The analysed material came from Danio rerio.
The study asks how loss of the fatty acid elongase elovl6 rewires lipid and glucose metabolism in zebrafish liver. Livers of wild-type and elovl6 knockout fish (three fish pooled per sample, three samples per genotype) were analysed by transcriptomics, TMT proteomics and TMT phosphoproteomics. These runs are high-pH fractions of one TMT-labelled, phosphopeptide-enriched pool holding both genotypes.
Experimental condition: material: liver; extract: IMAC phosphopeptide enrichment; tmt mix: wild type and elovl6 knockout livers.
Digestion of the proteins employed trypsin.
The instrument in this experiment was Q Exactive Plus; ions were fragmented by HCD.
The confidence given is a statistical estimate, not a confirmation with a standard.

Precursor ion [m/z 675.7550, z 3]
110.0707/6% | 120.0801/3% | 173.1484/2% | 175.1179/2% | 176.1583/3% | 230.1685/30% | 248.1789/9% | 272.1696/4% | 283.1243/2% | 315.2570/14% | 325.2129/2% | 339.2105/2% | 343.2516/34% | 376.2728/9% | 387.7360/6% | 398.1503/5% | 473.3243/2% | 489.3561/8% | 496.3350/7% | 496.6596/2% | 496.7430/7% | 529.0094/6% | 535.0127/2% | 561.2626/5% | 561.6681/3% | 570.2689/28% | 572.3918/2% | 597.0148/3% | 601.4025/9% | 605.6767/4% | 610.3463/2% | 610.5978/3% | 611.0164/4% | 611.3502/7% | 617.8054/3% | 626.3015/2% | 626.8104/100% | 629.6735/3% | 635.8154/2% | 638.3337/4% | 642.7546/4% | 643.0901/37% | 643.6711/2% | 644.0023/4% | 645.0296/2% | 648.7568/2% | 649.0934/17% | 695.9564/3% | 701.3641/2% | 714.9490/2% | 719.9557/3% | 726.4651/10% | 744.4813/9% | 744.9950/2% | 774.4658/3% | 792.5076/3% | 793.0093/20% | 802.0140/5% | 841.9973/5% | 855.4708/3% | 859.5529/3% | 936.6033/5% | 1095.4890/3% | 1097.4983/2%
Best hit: (tmt)-LPPPK(tmt)PLPGT(ph)LK(tmt) 0.99
Modifications: a TMT 6/10/11-plex tag on the N-terminus, a TMT 6/10/11-plex tag on K5, phosphorylation on T10 and a TMT 6/10/11-plex tag on K12; Chemical formula: C85[13C]12H165N17[15N]3O23P; Monoisotopic mass: 2024.2408 Da; Explained intensity: 42%; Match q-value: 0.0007; Measured neutral mass: 2024.243 Da
Fragment ions: 643.09 = precursor-H3PO4(3+) | 343.25 = b1 | 230.17 = whole tag | 793.01 = y11-H3PO4(2+) | 315.26 = a1 | 726.47 = y5-H3PO4 | 376.27 = y1 | 744.48 = y10-H3PO4(2+) | 601.40 = b7(2+) | 489.36 = y2 | 496.34 = b5(2+) | 842.00 = y11(2+) | 936.60 = y7-H3PO4 | 695.96 = y9-H3PO4(2+) | 561.67 = y11(3+) | 859.55 = int PPPK(tmt)PL | 719.96 = b10-H3PO4(2+) | 572.39 = y3-H3PO4